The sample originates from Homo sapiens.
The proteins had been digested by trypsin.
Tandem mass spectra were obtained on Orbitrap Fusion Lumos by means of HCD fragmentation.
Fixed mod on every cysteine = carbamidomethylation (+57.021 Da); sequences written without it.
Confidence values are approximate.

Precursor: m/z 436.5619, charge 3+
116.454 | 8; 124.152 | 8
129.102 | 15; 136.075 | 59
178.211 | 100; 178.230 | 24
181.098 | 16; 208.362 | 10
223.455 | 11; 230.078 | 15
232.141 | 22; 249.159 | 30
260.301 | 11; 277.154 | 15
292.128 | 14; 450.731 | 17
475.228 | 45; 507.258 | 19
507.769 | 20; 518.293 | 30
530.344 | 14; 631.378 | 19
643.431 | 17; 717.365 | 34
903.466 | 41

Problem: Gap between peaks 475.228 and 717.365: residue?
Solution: Spacing 242.137 -> lysine (K) with a diglycine remnant of ubiquitin, residue mass 242.138.

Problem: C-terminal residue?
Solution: R, arginine.

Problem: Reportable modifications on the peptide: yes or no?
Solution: Yes. Mods: a diglycine remnant of ubiquitin on K6.

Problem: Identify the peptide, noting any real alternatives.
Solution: IYQSVK[GG]NEGR - 99%

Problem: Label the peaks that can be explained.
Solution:
* 232.141 = y2
* 181.098 = y3++
* 475.228 = y4
* 717.365 = y5
* 903.466 = y7
* 277.154 = b2
* 507.258 = y8-H2O++
* 249.159 = a2
* 292.128 = internal YQ
* 136.075 = Imm-Y

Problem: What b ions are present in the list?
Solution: b2.

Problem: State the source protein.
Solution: Helicase-like transcription factor (HLTF, Q14527), residues 677 to 686.

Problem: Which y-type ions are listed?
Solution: y2, y3, y4, y5 and y7.